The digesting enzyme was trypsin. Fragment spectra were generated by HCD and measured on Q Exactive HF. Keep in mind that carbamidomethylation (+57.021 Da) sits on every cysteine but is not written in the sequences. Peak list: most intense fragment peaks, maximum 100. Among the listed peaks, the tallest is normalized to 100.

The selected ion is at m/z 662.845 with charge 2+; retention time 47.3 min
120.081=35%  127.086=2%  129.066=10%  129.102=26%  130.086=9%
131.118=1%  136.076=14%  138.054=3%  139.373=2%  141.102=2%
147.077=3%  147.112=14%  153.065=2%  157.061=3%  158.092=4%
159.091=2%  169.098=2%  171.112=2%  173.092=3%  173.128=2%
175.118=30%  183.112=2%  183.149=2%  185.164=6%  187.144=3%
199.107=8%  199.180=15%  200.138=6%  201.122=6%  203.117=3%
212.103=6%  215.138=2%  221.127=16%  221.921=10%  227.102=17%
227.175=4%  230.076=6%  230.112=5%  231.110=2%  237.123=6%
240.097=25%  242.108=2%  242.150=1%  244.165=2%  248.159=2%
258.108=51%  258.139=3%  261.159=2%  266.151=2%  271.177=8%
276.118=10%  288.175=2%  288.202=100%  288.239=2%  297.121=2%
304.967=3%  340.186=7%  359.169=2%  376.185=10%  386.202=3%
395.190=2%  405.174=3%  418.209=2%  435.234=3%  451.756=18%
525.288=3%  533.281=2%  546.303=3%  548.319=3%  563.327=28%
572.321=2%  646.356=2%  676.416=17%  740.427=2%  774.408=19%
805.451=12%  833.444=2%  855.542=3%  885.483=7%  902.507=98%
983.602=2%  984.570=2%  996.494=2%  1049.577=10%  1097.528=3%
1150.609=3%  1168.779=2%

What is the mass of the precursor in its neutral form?
The neutral mass is 1323.675 Da, from (m/z − 1.00728) × 2.

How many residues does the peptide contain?
11 amino acid residues.

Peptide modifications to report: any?
No modifications to list.

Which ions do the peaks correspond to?
y1 147.112; y4 563.327; y5 676.416; y6 805.451; y7 902.507; y7 2+ 451.756; y8 1049.577; y8 2+ 525.288; y9 1150.609; b3 276.118; y1-H2O 129.102; y1-NH3 130.086; y4-NH3 546.303; y7-NH3 885.483; b2-H2O 157.061; b3-H2O 258.108; b4-H2O 405.174; a2 147.077; PE-CO internal 199.107; PE internal 227.102; PEL internal 340.186; imm F 120.081; imm Y 136.076

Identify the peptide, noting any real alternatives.
SSTFPELPYRK
Probability correct: 0.99

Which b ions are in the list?
b3.

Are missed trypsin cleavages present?
Yes, 1: after R10.